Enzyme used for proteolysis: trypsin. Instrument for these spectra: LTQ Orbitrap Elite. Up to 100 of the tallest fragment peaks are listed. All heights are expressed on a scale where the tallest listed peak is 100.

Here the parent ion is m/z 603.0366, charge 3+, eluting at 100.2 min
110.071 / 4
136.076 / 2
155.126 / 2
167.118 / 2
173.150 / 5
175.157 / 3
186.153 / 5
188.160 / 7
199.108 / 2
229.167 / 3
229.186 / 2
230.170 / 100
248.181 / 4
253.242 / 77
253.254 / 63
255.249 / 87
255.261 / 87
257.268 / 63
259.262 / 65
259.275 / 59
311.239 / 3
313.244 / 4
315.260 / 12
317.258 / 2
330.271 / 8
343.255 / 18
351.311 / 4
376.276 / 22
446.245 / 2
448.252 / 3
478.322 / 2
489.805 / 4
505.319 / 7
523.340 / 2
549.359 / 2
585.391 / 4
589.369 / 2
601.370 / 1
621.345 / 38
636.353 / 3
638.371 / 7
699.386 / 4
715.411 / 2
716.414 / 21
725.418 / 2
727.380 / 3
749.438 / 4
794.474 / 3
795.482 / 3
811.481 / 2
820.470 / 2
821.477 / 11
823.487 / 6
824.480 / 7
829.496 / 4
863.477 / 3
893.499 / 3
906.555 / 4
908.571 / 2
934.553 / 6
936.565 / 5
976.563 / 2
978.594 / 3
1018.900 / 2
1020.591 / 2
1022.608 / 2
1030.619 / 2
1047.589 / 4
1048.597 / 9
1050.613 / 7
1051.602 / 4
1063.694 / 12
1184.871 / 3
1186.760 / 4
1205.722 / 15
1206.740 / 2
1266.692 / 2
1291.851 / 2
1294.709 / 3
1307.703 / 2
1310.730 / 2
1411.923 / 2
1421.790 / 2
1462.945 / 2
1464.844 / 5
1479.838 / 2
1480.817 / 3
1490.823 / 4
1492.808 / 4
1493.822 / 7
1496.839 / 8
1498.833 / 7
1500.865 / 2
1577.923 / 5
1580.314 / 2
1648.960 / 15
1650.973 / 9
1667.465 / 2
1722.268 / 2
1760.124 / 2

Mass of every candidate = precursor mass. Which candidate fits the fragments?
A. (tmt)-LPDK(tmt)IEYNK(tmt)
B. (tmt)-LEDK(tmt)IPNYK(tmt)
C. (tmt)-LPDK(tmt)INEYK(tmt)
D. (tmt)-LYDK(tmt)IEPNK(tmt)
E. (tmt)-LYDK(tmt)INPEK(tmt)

E. For the b and y ions, the match counts are 5 for A, 4 for B, 5 for C, 9 for D and 11 for E.

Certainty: 99%
Matched peaks: y1 (376.276), y2 (505.319), y4 (716.414), y5 (829.496), y6 (1186.760), y8 (1464.844), b1 (343.255), b3 (621.345), b4 (978.594), b4^2 (489.805), b6 (1205.722), y4-17 (699.386), y5-18 (811.481), a1 (315.260), a2 (478.322), imm. Y (136.076), tag ion (230.170)